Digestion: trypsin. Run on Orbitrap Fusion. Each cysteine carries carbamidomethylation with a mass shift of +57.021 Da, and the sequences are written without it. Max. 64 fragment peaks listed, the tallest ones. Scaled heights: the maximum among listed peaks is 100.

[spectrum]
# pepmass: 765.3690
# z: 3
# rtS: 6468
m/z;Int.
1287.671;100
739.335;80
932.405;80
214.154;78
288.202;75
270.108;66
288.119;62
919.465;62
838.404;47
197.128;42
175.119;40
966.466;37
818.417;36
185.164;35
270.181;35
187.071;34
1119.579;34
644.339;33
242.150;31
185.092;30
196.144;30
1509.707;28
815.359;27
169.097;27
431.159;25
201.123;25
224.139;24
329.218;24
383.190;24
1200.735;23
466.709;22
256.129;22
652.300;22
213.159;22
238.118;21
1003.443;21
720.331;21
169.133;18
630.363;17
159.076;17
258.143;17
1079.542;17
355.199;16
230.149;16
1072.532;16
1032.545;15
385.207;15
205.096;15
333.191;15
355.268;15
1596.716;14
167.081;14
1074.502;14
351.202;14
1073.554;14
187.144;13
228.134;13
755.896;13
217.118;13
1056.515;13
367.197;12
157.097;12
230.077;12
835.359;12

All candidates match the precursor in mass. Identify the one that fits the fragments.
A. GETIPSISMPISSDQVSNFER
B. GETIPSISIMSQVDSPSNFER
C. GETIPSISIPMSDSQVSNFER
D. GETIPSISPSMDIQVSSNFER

It's D: GETIPSISPSMDIQVSSNFER. Matched b and y ions stand at 6 for A, 6 for B, 7 for C and 10 for D.

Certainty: very strong, 99%
Annotated peaks:
y1	175.119
y5	652.300
y6	739.335
y7	838.404
y8	966.466
y9	1079.542
y13	1509.707
y14	1596.716
b2	187.071
b3	288.119
b3-18	270.108
b4-18	383.190
a2	159.076
PSIS internal	385.207
PSMD internal	431.159
Likely co-fragmented peptide: QLPASITGMGLGDLR (2+), giving b2 242.150, y2 288.202, y8 818.417, y9 919.465, y10 1032.545, y11 1119.579, y13 1287.671